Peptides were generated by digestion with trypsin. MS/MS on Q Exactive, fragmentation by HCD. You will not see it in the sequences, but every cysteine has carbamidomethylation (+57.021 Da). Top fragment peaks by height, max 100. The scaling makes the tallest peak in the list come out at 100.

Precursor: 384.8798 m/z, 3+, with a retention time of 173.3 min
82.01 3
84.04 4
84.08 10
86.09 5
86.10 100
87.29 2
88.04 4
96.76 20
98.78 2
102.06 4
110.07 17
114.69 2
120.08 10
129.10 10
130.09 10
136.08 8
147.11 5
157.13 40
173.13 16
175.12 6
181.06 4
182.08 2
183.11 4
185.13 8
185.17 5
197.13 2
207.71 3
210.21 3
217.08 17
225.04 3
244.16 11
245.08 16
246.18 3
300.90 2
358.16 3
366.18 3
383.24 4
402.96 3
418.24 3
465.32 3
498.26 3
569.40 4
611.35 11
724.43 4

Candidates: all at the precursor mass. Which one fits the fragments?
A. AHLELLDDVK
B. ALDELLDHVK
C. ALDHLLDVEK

Option B.

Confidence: 99%
Fragment ions: y(1) 147.11; y(2) 246.18; y(3) 383.24; y(4) 498.26; y(5) 611.35; y(6) 724.43; b(2) 185.13; y(1)-H2O 129.10; y(1)-NH3 130.09; y(7)-H2O^2+ 418.24; a(2) 157.13; internal-DE-CO 217.08; internal-DE 245.08; internal-LDE 358.16; internal-LDH 366.18; immonium E-H2O 84.04; immonium K-NH3 84.08; immonium L/I 86.10; immonium D 88.04; immonium E 102.06; immonium H 110.07